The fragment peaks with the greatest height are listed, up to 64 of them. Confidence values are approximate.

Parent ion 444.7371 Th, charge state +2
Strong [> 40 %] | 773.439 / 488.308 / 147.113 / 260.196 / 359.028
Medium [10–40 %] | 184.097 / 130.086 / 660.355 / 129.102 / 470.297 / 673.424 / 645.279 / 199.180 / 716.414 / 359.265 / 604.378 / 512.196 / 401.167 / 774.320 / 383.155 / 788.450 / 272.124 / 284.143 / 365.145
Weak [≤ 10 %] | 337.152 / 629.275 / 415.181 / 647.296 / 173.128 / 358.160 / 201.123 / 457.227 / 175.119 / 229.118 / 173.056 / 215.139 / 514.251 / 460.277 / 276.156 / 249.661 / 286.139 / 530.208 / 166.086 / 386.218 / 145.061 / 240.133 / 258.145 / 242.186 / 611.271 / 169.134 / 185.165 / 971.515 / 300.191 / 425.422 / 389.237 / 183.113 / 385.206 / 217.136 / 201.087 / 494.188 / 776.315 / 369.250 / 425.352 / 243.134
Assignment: DLEGVEVK, moderate; EDLAALEK, very weak
More than one sequence is compatible with the scan.
Measured neutral mass: 887.460 Da
Annotated peaks, assuming the first:
  147.113 y1
  660.355 y6
  773.439 y7
  229.118 b2
  358.160 b3
  415.181 b4
  514.251 b5
  129.102 y1-H2O
  130.086 y1-NH3
  201.123 a2
  286.139 int(EGV)
  385.206 int(GVEV)

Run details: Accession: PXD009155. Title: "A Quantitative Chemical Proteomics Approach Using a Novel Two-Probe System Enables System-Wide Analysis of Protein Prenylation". The study covers Homo sapiens and Mus musculus. For digestion, trypsin was used. Which instrument? Q Exactive.